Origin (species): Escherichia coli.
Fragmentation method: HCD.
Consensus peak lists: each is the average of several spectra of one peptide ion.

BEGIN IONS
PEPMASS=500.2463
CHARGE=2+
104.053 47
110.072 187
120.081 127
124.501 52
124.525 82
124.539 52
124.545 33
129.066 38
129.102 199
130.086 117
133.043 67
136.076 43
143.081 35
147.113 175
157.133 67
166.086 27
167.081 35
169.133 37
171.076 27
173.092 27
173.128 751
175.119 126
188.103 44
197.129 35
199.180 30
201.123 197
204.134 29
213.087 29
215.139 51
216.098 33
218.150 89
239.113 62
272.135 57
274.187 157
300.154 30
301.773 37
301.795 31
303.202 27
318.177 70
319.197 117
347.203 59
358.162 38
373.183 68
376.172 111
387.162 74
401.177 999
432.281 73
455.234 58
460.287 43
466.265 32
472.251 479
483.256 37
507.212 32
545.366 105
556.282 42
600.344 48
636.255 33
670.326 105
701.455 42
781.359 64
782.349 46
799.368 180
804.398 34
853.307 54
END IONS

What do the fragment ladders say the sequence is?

For precursor m/z 500.2463 and charge 2+: neutral mass 998.478 Da.

The y ions, taken from the C-terminus, build up from water plus a proton (19.018):
y1 147.113: +128.095 = K
y2 204.134: +57.021 = G
y3 318.177: +114.043 = N
y4 455.234: +137.057 = H
y5 556.282: +101.048 = T
y6 670.326: +114.044 = N
y7 799.368: +129.042 = E
Whole peptide (MH+) minus the last y ion: 200.12 = possibly L/I + S, or T + V

Partial sequence: [200.12 Da]ENTHNGK.

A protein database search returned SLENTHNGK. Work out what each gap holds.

The gap of 200.12 is SL, calculated 200.116.
Whole peptide: calculated 998.478 Da, measured 998.478.

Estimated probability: 0.99
Ions assigned:
m/z 173.128: a2
m/z 129.102: y1-H2O
m/z 201.123: b2
m/z 110.072: immonium H
m/z 799.368: y7
m/z 147.113: y1
m/z 130.086: y1-NH3
m/z 670.326: y6
m/z 318.177: y3
m/z 781.359: y7-H2O
m/z 455.234: y4
m/z 782.349: y7-NH3
m/z 556.282: y5
m/z 204.134: y2